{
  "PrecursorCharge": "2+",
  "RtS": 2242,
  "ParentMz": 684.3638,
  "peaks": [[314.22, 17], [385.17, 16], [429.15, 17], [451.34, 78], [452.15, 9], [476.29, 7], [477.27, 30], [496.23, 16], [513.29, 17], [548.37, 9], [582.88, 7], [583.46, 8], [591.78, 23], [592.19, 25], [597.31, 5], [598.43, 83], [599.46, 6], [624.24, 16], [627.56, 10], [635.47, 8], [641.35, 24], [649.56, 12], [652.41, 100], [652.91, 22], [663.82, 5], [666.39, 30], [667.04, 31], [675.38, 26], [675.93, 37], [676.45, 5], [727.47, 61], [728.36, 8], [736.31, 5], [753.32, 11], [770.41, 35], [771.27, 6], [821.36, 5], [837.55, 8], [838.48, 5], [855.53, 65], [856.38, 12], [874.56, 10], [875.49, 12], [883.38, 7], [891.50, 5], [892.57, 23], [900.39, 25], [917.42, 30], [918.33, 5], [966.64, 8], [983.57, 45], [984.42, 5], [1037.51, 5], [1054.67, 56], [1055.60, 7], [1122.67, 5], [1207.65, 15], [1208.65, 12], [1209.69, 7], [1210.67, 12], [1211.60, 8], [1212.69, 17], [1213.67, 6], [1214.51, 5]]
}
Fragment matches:
- b(3), 314.22
- b(4), 385.17
- y(1), 451.34
- y(1) 13C, 452.15
- b(5)-NH3, 496.23
- b(5), 513.29
- y(7)-H2O^2+, 582.88
- y(7)^2+, 591.78
- y(2), 598.43
- y(2) 13C, 599.46
- b(6)-NH3, 624.24
- y(8)^2+, 627.56
- b(6), 641.35
- parent-H2O^2+, 675.38
- y(3), 727.47
- y(3) 13C, 728.36
- b(7)-NH3, 753.32
- b(7), 770.41
- b(7) 13C, 771.27
- y(4)-H2O, 837.55
- y(4), 855.53
- y(4) 13C, 856.38
- b(8)-NH3, 900.39
- b(8), 917.42
- b(8) 13C, 918.33
- y(5)-NH3, 966.64
- y(5), 983.57
- y(5) 13C, 984.42
- y(6)-NH3, 1037.51
- y(6), 1054.67
- y(6) 13C, 1055.60
Putative peptide: NAQAQQEFK(+304.21)
Chance of being right: 99%
Mods: a TMTpro tag on K9; Elemental formula: C53[13C]7H95N15[15N]2O19; Monoisotopic mass: 1366.7166 Da; Precursor mass error: -2.6 ppm; Matched intensity: 59%; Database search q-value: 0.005; Protein: DnaJ homolog subfamily C member 7 (DNAJC7, Q99615); Protein's organism: Homo sapiens; Measured neutral mass: 1366.713 Da; Order taken from the database: none

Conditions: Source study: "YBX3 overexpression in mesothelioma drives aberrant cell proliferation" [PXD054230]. The sample was prepared from Homo sapiens. The sample: material: cultured cells; mixed conditions: mesothelioma patient-derived cell lines 7T, 8T, 13T and healthy primary control cells. Protein digestion was performed with trypsin. The measurements used Orbitrap Fusion Lumos as the mass spectrometer and CID for fragmentation. Low-resolution MS/MS; allow 0.5 m/z on fragment masses.